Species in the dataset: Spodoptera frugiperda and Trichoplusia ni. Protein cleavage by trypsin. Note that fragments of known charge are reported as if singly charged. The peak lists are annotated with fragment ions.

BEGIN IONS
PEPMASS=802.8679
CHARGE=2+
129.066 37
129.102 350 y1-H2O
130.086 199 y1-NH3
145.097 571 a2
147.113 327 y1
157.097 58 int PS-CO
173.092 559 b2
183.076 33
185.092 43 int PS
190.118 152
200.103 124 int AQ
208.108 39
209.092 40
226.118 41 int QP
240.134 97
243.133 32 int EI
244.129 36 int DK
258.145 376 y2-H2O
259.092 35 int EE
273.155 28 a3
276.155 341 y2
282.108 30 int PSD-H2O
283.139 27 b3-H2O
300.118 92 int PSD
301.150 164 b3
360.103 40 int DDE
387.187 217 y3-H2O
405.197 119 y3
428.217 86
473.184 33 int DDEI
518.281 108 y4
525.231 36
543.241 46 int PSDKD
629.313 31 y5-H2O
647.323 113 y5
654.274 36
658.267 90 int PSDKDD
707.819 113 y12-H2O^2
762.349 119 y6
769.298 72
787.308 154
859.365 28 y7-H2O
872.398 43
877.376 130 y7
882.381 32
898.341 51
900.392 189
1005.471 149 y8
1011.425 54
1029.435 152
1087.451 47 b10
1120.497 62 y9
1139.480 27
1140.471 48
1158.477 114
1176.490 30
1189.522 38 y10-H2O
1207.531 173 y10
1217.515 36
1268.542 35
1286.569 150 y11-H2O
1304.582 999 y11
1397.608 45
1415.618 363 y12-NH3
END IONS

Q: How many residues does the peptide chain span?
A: Residue count: 14.

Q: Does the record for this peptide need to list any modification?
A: No, none.

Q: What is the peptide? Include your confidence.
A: TAQPSDKDDEIEEK
Conf.: 0.99

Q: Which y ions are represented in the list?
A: y1, y2, y3, y4, y5, y6, y7, y8, y9, y10 and y11.